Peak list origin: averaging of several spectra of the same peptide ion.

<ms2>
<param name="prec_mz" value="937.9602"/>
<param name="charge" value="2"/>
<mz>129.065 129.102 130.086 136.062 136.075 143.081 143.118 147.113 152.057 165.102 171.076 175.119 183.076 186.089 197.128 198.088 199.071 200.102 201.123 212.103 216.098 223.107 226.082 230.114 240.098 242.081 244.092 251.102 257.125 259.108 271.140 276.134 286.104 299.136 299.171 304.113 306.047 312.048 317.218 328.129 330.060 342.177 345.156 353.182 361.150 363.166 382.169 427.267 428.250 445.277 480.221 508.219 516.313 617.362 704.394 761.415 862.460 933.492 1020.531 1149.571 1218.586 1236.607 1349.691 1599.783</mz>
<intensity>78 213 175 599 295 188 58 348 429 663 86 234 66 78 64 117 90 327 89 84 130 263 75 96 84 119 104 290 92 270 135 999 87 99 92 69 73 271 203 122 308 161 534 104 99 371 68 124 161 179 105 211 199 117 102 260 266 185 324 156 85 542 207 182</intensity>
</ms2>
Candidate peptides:
- FQSYISESATGSTAQGIK (firm)
PTMs: none; Matched intensity: 66%; Order not fixed by the main ion series: F1-Q2, G16-I17
Peak assignments: 129.102 y1-H2O; 130.086 y1-NH3; 136.075 immonium Y; 147.113 y1; 186.089 QG internal; 198.088 QS-H2O internal; 200.102 AQ internal; 201.123 IS internal; 212.103 ATG-H2O internal; 216.098 QS internal; 223.107 SY-CO internal; 230.114 ATG internal; 251.102 SY internal; 257.125 AQG internal; 259.108 b2-NH3; 276.134 b2; 286.104 SES-H2O internal; 299.171 QGI internal; 304.113 SES internal; 317.218 y3; 345.156 b3-H2O; 363.166 b3; 427.267 y4-H2O; 428.250 y4-NH3; 445.277 y4; 508.219 b4-H2O; 516.313 y5; 617.362 y6; 704.394 y7; 761.415 y8; 862.460 y9; 933.492 y10; 1020.531 y11; 1149.571 y12; 1218.586 y13-H2O; 1236.607 y13; 1349.691 y14; 1599.783 y16

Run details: The sample comes from Escherichia coli. Fragmentation was carried out by HCD.